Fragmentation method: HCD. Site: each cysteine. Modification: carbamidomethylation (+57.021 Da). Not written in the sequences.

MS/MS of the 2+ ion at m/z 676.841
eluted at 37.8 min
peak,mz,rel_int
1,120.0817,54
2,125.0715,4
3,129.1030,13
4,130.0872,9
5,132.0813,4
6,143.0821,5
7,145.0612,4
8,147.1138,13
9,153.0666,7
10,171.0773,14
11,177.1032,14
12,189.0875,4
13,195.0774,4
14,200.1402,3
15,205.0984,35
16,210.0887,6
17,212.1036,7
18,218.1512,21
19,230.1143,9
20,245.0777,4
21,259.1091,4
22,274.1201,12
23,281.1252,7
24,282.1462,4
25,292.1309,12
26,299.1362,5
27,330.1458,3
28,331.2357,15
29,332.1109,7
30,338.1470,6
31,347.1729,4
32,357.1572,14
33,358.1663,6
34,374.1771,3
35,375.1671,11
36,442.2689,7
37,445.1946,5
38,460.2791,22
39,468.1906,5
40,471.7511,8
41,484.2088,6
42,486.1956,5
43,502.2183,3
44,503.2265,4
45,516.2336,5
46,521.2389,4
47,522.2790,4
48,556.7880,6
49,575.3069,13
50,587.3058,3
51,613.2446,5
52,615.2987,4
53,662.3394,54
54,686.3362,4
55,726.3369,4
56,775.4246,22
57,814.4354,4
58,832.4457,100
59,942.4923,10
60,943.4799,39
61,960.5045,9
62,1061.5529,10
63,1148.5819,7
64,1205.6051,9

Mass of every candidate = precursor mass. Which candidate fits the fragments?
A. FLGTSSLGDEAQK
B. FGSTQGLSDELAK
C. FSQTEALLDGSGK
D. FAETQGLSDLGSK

(B)
Series b and y, matched ions: 2 for A, 15 for B, 2 for C and 2 for D.

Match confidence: 99%
Assigned peaks: 120.08 immonium F, 129.10 y1-H2O, 130.09 y1-NH3, 145.06 internal GS, 147.11 y1, 171.08 internal ST-H2O, 177.10 a2, 189.09 internal ST, 200.14 y2-H2O, 205.10 b2, 212.10 internal TQ-H2O, 218.15 y2, 230.11 internal TQ, 245.08 internal DE, 274.12 b3-H2O, 292.13 b3, 331.24 y3, 332.11 internal SDE, 375.17 b4-H2O, 442.27 y4-H2O, 445.19 internal LSDE, 460.28 y4, 471.75 y9-H2O^2, 503.23 b5-H2O, 521.24 b5, 522.28 y10-H2O^2, 575.31 y5, 662.34 y6, 775.42 y7, 814.44 y8-H2O, 832.45 y8, 942.49 y9-H2O, 943.48 y9-NH3, 960.50 y9, 1061.55 y10, 1148.58 y11, 1205.61 y12